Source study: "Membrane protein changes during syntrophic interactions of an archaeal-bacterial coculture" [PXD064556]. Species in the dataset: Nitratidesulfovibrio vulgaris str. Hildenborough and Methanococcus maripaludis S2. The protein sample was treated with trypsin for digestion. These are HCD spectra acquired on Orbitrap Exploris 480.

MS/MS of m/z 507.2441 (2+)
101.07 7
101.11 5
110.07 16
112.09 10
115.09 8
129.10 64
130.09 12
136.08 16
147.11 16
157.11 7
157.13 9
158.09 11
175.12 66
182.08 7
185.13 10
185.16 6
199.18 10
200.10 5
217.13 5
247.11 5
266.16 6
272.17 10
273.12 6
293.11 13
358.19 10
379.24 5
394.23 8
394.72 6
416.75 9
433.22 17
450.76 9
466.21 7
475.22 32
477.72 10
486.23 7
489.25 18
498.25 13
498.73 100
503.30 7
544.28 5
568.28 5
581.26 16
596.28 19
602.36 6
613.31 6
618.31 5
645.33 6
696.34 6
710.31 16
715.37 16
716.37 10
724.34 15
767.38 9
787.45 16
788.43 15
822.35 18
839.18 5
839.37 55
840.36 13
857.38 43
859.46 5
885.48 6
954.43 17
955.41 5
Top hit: RFEYQDR
P(correct): 99%
Error: +1.0 ppm | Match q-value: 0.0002
Peak identities:
101.07 7 imm(Q)
101.11 5 n/a
110.07 16 n/a
112.09 10 imm(R-NH3)
115.09 8 n/a
129.10 64 n/a
130.09 12 n/a
136.08 16 imm(Y)
147.11 16 n/a
157.11 7 y1-H2O
157.13 9 n/a
158.09 11 y1-NH3
175.12 66 y1
182.08 7 n/a
185.13 10 n/a
185.16 6 n/a
199.18 10 n/a
200.10 5 n/a
217.13 5 n/a
247.11 5 n/a
266.16 6 n/a
272.17 10 n/a
273.12 6 y2-NH3
293.11 13 int EY
358.19 10 n/a
379.24 5 n/a
394.23 8 n/a
394.72 6 n/a
416.75 9 n/a
433.22 17 b3
450.76 9 n/a
466.21 7 n/a
475.22 32 n/a
477.72 10 n/a
486.23 7 n/a
489.25 18 n/a
498.25 13 n/a
498.73 100 precursor-NH3++
503.30 7 n/a
544.28 5 n/a
568.28 5 n/a
581.26 16 n/a
596.28 19 b4
602.36 6 n/a
613.31 6 n/a
618.31 5 n/a
645.33 6 n/a
696.34 6 a5
710.31 16 y5
715.37 16 n/a
716.37 10 n/a
724.34 15 b5
767.38 9 n/a
787.45 16 n/a
788.43 15 n/a
822.35 18 b6-NH3
839.18 5 n/a
839.37 55 b6
840.36 13 n/a
857.38 43 y6
859.46 5 n/a
885.48 6 n/a
954.43 17 n/a
955.41 5 n/a